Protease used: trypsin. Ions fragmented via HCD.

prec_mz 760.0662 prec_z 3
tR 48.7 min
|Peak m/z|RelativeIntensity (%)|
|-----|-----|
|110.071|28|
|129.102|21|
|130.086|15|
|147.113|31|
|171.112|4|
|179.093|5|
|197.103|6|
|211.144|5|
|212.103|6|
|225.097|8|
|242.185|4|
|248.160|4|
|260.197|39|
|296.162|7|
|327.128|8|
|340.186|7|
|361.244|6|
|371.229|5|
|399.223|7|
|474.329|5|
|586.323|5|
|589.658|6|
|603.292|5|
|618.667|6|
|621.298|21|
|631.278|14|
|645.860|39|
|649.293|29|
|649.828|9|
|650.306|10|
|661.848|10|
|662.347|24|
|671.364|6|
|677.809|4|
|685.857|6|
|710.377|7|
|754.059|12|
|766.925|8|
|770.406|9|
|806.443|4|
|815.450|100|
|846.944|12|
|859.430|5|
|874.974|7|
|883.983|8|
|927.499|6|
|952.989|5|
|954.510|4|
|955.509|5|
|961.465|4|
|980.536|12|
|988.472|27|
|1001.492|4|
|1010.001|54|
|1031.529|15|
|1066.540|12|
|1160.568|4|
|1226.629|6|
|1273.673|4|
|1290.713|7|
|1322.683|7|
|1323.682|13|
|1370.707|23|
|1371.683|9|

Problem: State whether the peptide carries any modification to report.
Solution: Yes, namely cyclisation to pyroglutamate on the N-terminus.

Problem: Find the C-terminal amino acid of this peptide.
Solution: K, that is, lysine.

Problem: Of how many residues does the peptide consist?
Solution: The peptide is 21 residues long.

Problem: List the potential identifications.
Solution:
- (pyro)-QALESHPLEPGRPLPSPNDLK [0.99]

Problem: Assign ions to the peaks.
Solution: y1 147.113; y2 260.197; y5 586.323; y7 770.406; y9 980.536; y12 1290.713; y12(2+) 645.860; y13(2+) 710.377; y14(2+) 766.925; y15(2+) 815.450; y16(2+) 883.983; y17(2+) 927.499; b3 296.162; b6 649.293; b8 859.430; b9 988.472; b12(2+) 649.828; b16(2+) 846.944; b19(2+) 1010.001; b20(2+) 1066.540; y1-H2O 129.102; y1-NH3 130.086; y2-H2O 242.185; y15-H2O(2+) 806.443; y16-H2O(2+) 874.974; b6-H2O 631.278; b19-NH3(2+) 1001.492; a6 621.298; prec-H2O(3+) 754.059; int SH-CO 197.103; int PL 211.144; int PN 212.103; int SH 225.097; int PND 327.128; int PLE 340.186; imm H 110.071

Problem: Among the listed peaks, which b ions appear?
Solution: b3, b6, b8, b9, b12, b16, b19 and b20.

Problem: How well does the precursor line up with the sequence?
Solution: Computed m/z 760.0657, giving +0.6 ppm error.

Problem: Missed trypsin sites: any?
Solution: There are none.

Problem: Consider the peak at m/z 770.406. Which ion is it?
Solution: The peak at m/z 770.406 is the ion y7, which here means the last 7 residues (PSPNDLK), charge 1+.